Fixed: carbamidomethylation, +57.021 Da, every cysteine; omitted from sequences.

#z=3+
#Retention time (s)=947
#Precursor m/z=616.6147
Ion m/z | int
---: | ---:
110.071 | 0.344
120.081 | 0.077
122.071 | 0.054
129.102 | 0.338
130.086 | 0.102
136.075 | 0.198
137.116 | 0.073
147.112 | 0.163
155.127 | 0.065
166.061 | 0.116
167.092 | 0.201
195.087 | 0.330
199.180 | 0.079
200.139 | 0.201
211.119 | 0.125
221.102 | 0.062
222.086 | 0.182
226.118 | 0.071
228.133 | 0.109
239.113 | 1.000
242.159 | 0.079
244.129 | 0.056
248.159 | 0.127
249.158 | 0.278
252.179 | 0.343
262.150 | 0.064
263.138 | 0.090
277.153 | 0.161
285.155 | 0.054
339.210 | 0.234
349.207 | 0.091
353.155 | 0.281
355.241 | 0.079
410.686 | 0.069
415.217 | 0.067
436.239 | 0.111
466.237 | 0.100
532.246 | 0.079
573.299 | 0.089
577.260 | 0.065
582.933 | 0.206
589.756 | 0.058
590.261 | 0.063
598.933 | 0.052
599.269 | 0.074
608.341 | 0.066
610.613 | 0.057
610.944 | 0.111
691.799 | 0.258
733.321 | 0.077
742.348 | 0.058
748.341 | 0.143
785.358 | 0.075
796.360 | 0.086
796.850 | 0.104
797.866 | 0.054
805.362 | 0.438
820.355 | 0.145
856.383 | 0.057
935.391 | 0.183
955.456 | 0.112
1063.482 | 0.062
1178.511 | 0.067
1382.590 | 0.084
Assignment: THNIGFDKDSCHSTTK
Chance of being right: 0.99
Also possible: none
Modifications: only the fixed ones; Formula: C76H118N24O28S; Precursor mass error: -2.5 ppm; Backbone bonds with an ion: 14 of 15; Protein: Nucleolar protein 8 (NOL8, Q76FK4); Residues: 688-703; Protein's organism: Homo sapiens; Stretches of unproven order: G5-F6
Ion assignments: immonium H 110.071, immonium F 120.081, y1-H2O 129.102, y1-NH3 130.086, y1 147.112, internal NI-CO 200.139, a2 211.119, b2-H2O 221.102, internal NI 228.133, b2 239.113, internal DK 244.129, y2 248.159, internal NIG 285.155, y3 349.207, b3 353.155, y7++ 410.686, y4 436.239, b4 466.237, y9++ 532.246, y5 573.299, y15+++ 582.933, y10++ 589.756, y10++ isotope 590.261, prec-H2O+++ 610.613, prec-NH3+++ 610.944, y12++ 691.799, y6 733.321, y13++ 748.341, b7 785.358, y14-H2O++ 796.360, y14-NH3++ 796.850, y14++ 805.362, y7 820.355, y8 935.391, y9 1063.482, y10 1178.511, y12 1382.590

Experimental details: Derived from Homo sapiens. Recorded for this sample: extract: whole proteome; method: triplex SILAC (light/medium/heavy), basic reversed-phase fractionation, Q Exactive; silac mix: light lenalidomide 1 uM, medium lenalidomide 10 uM, heavy DMSO; fraction: 16. Digest: trypsin. The peptide ions were fragmented by HCD.